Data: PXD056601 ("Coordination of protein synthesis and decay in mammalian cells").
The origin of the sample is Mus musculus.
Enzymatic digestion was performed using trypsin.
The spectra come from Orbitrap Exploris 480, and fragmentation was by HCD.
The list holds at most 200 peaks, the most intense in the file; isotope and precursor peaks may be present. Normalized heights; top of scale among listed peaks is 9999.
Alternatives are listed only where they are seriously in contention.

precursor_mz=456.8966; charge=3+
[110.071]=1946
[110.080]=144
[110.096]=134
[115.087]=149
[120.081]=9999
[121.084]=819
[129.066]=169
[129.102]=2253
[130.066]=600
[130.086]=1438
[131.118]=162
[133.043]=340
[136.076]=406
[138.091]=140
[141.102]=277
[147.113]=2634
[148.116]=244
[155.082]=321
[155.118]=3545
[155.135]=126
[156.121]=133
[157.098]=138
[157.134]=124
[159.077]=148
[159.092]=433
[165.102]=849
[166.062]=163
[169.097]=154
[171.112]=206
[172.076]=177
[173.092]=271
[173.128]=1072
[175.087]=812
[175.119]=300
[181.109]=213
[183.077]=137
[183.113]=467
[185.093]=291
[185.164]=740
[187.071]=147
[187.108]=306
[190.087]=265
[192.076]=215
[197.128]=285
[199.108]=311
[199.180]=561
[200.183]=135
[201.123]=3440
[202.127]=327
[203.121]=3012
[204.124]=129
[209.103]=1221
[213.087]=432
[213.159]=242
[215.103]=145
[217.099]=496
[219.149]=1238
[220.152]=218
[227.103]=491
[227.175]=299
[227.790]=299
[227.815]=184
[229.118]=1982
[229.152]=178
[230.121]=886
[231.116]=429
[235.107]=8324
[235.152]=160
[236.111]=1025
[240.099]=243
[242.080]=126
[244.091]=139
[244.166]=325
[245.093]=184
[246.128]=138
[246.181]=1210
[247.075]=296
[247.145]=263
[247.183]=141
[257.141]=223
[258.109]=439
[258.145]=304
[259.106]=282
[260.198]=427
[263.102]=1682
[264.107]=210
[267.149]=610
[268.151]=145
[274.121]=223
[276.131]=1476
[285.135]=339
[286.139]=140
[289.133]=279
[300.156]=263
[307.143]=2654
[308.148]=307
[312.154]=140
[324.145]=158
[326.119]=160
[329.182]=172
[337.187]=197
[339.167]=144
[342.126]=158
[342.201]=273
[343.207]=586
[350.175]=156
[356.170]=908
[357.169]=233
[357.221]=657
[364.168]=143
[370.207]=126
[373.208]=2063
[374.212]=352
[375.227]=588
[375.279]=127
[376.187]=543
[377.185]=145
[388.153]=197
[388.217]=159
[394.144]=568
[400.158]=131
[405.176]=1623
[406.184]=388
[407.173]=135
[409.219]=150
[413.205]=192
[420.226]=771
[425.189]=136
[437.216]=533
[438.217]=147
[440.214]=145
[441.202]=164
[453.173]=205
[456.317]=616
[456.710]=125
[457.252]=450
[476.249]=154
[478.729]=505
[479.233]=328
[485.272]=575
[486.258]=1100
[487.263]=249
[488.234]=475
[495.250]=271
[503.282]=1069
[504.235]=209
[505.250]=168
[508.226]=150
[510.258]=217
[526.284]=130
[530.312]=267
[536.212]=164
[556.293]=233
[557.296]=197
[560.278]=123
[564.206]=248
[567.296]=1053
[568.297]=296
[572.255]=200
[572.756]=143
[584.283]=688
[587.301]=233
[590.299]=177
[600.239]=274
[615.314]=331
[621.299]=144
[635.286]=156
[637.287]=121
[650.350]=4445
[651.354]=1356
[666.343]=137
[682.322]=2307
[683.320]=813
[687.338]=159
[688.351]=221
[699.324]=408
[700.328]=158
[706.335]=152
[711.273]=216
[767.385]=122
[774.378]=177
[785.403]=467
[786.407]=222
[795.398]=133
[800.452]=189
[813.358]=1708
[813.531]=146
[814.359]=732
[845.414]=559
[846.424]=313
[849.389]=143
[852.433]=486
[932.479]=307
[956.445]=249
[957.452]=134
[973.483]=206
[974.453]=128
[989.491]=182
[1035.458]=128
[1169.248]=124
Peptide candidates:
1. DLAHFPTVDPEK | confident
PTMs: none
Monoisotopic mass: 1367.6721 Da
Bond coverage: 9 of 11
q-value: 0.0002
Protein: Protein O-glucosyltransferase 2 (Poglut2, Q9JHP7)
Location: 163-174
Species: Mus musculus
Observed mass: 1367.668 Da
Residues whose order the peaks leave open: D1-L2, P10-E11
Fragment annotation: [(110.071, "H immonium"), (120.081, "F immonium"), (121.084, "F immonium iso1"), (129.102, "y(1)-H2O"), (130.066, "y(2)-NH3++"), (130.086, "y(1)-NH3"), (147.113, "y(1)"), (148.116, "y(1) iso1"), (187.108, "y(3)++"), (201.123, "a(2)"), (202.127, "a(2) iso1"), (229.118, "b(2)"), (258.145, "y(2)-H2O"), (300.156, "b(3)"), (312.154, "int(VDP)"), (356.170, "int(AHF)"), (373.208, "y(3)"), (374.212, "y(3) iso1"), (409.219, "a(4)"), (413.205, "int(PTVD)"), (437.216, "b(4)"), (438.217, "b(4) iso1"), (488.234, "y(4)"), (510.258, "int(PTVDP)"), (584.283, "b(5)"), (587.301, "y(5)"), (688.351, "y(6)"), (785.403, "y(7)"), (786.407, "y(7) iso1"), (932.479, "y(8)")]
Probably co-isolated: VMDFLC(cam)K/2 at m/z 456.72, with b(2) 231.116, y(2) 307.143, y(3) 420.226, y(4) 567.296, y(5) 682.322, y(6) 813.358